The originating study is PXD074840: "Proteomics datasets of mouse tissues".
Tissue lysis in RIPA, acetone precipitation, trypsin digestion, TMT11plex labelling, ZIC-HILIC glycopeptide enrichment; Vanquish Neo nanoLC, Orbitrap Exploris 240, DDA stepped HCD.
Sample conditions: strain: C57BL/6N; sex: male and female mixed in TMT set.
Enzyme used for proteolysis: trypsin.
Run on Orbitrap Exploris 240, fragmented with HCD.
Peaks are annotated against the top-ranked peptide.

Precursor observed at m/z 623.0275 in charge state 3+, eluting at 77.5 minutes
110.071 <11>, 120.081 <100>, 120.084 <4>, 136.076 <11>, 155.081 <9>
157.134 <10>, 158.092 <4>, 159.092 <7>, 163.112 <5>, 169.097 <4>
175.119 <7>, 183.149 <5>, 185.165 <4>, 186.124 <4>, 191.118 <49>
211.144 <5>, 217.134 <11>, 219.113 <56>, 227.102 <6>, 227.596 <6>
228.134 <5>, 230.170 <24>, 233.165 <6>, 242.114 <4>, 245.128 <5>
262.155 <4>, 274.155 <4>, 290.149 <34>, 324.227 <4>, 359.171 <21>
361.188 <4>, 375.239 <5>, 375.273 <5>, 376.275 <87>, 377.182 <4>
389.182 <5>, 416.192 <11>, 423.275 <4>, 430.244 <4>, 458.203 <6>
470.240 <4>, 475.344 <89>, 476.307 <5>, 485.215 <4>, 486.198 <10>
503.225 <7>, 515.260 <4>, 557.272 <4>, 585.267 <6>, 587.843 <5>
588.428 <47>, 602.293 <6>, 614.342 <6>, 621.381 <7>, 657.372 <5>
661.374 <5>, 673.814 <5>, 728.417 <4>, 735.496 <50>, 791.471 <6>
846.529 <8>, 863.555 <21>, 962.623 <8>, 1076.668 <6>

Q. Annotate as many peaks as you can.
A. 376.275 -> y1 +K(tmt); 475.344 -> y2 +V; 588.428 -> y3 +L; 735.496 -> y4 +F; 863.555 -> y5 +Q; 962.623 -> y6 +V; 1076.668 -> y7 +N; 219.113 -> b2 +AF; 290.149 -> b3 +A; 846.529 -> y5-NH3; 191.118 -> a2; 262.155 -> a3; 155.081 -> int(GP); 217.134 -> int(PF-CO); 228.134 -> int(VQ); 242.114 -> int(SGP); 245.128 -> int(PF); 359.171 -> int(PFN); 361.188 -> int(FNV); 389.182 -> int(SGPF); 416.192 -> int(GPFN); 120.081 -> F immonium; 230.170 -> tag ion

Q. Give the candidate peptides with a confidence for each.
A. AFAISGPFNVQFLVK(tmt)
Match confidence: 0.90
Other contenders: AFASIGPFNVQFLVK(tmt) (confidence 0.05)
The order of two neighbouring residues is in doubt.

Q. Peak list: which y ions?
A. y1, y2, y3, y4, y5, y6 and y7.